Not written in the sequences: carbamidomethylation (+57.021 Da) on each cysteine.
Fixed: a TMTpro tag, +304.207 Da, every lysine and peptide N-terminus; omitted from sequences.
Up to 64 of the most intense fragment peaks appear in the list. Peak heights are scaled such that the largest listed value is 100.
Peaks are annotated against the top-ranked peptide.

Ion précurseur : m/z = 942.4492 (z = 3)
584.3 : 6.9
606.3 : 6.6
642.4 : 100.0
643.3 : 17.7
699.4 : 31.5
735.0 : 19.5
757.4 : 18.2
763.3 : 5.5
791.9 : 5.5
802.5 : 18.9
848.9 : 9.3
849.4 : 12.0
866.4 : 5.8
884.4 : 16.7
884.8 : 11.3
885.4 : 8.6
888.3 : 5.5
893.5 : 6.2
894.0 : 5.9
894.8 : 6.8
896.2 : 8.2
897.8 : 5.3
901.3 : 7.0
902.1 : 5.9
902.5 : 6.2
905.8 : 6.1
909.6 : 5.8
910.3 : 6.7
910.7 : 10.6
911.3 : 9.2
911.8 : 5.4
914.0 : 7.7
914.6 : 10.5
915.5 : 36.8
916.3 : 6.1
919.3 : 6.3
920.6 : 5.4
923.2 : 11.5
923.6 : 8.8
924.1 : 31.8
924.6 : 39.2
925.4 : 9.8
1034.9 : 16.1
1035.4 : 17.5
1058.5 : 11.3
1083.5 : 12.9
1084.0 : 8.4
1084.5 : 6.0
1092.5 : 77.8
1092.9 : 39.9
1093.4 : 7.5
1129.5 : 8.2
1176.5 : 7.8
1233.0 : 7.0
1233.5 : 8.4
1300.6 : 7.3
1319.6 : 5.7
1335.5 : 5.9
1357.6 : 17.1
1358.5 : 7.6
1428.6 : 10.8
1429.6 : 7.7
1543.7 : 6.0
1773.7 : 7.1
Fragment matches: 642.4 -> y5, 757.4 -> y6 +D, 1058.5 -> y9 +DAD, 1129.5 -> y10 +A, 1300.6 -> y12 +GN, 1357.6 -> y13 +G, 1428.6 -> y14 +A, 1543.7 -> y15 +D, 1773.7 -> y17 +DD, 606.3 -> b3 +AET, 802.5 -> b5 +PV, 915.5 -> b6 +L, 584.3 -> b8++ +HD, 699.4 -> b10++ +DD, 791.9 -> b13++ +AGG, 849.4 -> b14++ +N, 884.4 -> b15++ +A, 1035.4 -> b18++ +DAD, 1092.5 -> b19++ +D, 1176.5 -> b21++ +PA, 1233.5 -> b22++ +I, 1083.5 -> b19-H2O++, 735.0 -> b11++ or y21-H2O+++, 643.3 -> y5 isotope, 1358.5 -> y13 isotope, 1429.6 -> y14 isotope
Putative IDs:
1. AETPVLHDDDAGGNADADDPAIWR [very strong]
Mods: only the fixed ones; Theoretical neutral mass: 2824.3225 Da; Mass error: +1.2 ppm; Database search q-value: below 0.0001; Taxon: Streptomyces formicae; Neutral mass: 2824.326 Da

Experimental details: The sample analysed here came from Streptomyces formicae. The sample: material: whole-cell biomass; medium: SFM agar; time: 5 days growth. Proteins were proteolysed with trypsin. Data were collected with CID fragmentation on Orbitrap Eclipse. Fragment masses are of low resolution, good to about 0.5 m/z.